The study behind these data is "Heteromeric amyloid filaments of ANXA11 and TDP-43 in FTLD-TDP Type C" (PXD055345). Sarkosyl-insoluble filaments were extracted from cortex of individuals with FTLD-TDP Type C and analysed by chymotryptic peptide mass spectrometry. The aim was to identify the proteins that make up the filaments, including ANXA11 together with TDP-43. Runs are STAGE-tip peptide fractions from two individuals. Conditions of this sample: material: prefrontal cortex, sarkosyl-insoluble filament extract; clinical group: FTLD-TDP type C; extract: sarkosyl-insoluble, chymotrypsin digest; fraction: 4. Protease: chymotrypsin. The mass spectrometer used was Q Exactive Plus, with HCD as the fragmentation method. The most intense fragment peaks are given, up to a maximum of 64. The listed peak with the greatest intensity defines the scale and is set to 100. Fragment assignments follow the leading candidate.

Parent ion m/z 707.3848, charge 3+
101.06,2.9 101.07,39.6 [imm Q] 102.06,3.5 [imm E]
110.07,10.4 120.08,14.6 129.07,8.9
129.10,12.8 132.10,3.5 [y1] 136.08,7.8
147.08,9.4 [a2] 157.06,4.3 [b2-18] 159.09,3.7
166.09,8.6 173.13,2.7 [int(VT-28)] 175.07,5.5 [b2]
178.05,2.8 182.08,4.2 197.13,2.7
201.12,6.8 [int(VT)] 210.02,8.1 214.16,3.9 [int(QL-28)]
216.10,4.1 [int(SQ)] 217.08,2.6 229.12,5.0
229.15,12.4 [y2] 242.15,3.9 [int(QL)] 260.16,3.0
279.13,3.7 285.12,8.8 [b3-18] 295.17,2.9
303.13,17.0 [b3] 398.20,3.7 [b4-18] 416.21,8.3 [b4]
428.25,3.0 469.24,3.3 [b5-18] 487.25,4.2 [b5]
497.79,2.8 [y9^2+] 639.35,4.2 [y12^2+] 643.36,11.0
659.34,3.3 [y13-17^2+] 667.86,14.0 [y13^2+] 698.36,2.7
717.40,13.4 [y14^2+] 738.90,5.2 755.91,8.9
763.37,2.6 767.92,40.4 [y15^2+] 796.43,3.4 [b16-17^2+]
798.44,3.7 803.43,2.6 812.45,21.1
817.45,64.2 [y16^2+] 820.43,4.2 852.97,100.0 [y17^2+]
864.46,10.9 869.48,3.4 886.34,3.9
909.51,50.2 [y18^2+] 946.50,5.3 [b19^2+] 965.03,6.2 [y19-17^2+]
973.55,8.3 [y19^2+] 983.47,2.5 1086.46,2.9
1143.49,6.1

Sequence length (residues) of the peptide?
Number of residues: 21.

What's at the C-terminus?
That is leucine or isoleucine (L/I).

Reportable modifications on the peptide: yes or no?
No, nothing to report.

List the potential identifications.
SSQLAVTVGPGERRIGPGEPL
Posterior probability: 99%

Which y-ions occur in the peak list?
y1, y2, y9, y12, y13, y14, y15, y16, y17, y18 and y19.